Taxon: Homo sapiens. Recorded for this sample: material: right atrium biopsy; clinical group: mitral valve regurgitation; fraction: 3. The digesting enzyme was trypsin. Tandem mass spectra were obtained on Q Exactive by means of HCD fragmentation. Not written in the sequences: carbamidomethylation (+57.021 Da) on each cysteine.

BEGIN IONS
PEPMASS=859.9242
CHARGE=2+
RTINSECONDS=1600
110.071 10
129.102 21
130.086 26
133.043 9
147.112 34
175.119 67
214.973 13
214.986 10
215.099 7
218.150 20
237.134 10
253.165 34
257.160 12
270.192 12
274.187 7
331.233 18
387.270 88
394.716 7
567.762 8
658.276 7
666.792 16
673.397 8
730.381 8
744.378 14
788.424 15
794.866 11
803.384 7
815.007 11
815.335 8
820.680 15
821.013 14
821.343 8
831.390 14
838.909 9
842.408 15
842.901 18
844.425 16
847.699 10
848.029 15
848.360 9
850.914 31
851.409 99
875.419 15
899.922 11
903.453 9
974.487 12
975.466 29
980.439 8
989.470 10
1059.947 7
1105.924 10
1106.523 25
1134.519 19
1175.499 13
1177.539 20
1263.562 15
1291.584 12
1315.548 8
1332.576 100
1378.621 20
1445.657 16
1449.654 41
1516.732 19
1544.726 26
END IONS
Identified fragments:
mz,ion
175.119,y1 +R
274.187,y2 +V
387.270,y3 +L
730.381,y6 +NND
844.425,y7 +N
975.466,y8 +M
1177.539,y10 +AM
1291.584,y11 +N
1378.621,y12 +S
1449.654,y13 +A
803.384,y14²⁺ +R
270.192,b2 +LR
744.378,b7
875.419,b8 +M
989.470,b9 +N
1332.576,b12 +NND
666.792,b12²⁺
1445.657,b13 +L
1544.726,b14 +V
257.160,y2-NH3
794.866,y14-NH3²⁺
253.165,b2-NH3
1315.548,b12-NH3
658.276,b12-NH3²⁺
1516.732,a14
850.914,precursor-H2O²⁺
851.409,precursor-NH3²⁺
Peptide: LRASNAMMNNNDLVR
Assignment confidence: 0.99
Modified residues: none | Monoisotopic mass: 1717.8352 Da | Explained intensity: 60% | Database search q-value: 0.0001 | Protein match: Tropomodulin-1 (TMOD1, P28289) | Residues: 326-340 | Taxon: Homo sapiens | Measured neutral mass: 1717.834 Da